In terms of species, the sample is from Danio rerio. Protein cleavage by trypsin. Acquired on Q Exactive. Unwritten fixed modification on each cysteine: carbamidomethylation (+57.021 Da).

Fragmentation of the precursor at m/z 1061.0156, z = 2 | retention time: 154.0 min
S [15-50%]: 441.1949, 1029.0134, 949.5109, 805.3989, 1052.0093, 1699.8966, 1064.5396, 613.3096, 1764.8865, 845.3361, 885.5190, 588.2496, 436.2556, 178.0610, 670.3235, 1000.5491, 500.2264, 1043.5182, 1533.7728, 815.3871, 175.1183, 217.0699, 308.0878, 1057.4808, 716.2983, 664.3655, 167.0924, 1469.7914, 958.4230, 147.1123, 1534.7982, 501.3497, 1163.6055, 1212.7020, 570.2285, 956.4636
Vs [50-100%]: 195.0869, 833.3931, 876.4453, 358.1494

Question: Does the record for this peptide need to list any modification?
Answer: Yes, it carries oxidation on M14.

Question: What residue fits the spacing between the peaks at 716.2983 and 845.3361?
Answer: Delta = 129.0378; match: glutamate (E) (residue mass 129.0426).

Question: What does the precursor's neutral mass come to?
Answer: 2120.017 Da. Working: subtract the proton mass 1.00728 from the m/z, then multiply by 2.

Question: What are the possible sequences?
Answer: GHYTEGAELVDSVM[+15.9949]DVVRK
Estimated confidence: firm

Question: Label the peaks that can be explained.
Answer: 147.1123 -> y_1, 501.3497 -> y_4, 949.5109 -> y_8, 1064.5396 -> y_9, 1163.6055 -> y_10, 195.0869 -> b_2, 358.1494 -> b_3, 716.2983 -> b_7, 845.3361 -> b_8, 958.4230 -> b_9, 1469.7914 -> y_14-CH4SO, 570.2285 -> b_5-H2O, 167.0924 -> a_2, 1029.0134 -> precursor-CH4SO^2, 1052.0093 -> precursor-H2O^2

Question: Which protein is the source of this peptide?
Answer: Tubulin beta chain (wu:fj33a08, Q6PE34), residues 104 to 122 (shared; other genes: 1).

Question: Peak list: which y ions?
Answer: y1, y4, y8, y9 and y10.

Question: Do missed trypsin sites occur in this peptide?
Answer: 1 in total, after R18.

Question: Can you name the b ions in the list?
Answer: b2, b3, b7, b8 and b9.